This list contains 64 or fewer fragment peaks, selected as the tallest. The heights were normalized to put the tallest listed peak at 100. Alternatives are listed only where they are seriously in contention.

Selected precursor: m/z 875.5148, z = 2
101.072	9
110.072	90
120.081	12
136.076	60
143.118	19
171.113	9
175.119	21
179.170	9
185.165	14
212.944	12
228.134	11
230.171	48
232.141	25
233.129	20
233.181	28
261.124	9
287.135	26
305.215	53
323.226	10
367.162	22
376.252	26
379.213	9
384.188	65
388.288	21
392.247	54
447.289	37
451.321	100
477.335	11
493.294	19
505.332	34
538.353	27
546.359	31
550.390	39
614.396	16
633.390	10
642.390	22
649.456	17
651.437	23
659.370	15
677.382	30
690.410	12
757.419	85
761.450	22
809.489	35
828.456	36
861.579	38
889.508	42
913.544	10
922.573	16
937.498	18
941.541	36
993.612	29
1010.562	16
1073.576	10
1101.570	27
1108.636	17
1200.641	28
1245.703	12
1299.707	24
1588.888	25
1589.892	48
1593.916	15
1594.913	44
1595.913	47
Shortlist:
* (+304.21)-SLHDALC(+57.02)VVK(+304.21) (99%)
Mods: a TMTpro tag on the N-terminus, carbamidomethylation on C7 and a TMTpro tag on K10
Formula: C65[13C]14H134N16[15N]4O21S
Precursor mass error: +2.6 ppm
Share of listed intensity explained: 44%
Cleavages seen: 9 of 9
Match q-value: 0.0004
From protein: T-complex protein 1 subunit alpha (TCP1, P17987)
Taxon: Homo sapiens
Residues whose order the peaks leave open: none
Peak identities: immonium H at 110.07, tag ion at 305.22, b1 at 392.25, y1 at 451.32, a2 at 477.34, b2 at 505.33, y2 at 550.39, a3 at 614.40, b3 at 642.39, y3 at 649.46, b4 at 757.42, y4 at 809.49, b5 at 828.46, a6 at 913.54, y5 at 922.57, b6 at 941.54, y6 at 993.61, a7 at 1073.58, b7 at 1101.57, y7 at 1108.64, b8 at 1200.64, y8 at 1245.70, b9 at 1299.71

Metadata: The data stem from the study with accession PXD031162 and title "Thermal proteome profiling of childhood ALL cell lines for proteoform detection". Sample species: Homo sapiens. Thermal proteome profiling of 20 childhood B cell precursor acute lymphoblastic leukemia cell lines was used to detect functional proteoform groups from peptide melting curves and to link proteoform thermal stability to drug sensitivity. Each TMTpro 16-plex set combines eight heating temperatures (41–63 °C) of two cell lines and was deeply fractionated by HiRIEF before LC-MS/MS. Experimental condition: material: cells; health: childhood B cell precursor acute lymphoblastic leukemia; extract: soluble protein after heat treatment; fraction: 55. Digestion: trypsin. These are HCD spectra acquired on Q Exactive HF.